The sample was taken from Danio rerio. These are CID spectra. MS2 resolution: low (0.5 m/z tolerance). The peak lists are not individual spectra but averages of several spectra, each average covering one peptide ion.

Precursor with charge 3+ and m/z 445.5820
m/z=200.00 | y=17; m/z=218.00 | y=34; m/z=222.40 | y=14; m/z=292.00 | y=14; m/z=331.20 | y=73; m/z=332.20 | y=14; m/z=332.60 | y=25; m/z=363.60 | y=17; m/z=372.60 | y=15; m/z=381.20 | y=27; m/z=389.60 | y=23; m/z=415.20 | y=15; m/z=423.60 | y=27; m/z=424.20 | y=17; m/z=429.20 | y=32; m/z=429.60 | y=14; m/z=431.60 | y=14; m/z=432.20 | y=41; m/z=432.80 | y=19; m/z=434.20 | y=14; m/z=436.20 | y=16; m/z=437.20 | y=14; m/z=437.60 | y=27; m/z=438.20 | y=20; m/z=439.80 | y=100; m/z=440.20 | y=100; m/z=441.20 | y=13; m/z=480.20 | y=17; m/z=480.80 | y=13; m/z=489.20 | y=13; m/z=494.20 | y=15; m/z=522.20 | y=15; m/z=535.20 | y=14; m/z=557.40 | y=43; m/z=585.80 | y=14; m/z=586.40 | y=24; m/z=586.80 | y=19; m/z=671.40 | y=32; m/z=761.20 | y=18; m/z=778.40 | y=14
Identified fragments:
218.00  y2 +AK
331.20  y3 +I
557.40  y5 +II
671.40  y6 +N
522.20  y9++ +DQE
292.00  b2 +YK
535.20  b4 +DQ
332.60  b5++ +E
778.40  b6 +N
389.60  b6++
439.80  precursor-H2O+++
Sequence: YKDQENIIIAK, 0.99
Modified residues: none
Monoisotopic mass: 1333.7242 Da
Bonds covered: 6 of 10
Order not shown by the fragments: Y1-K2, D3-Q4, A10-K11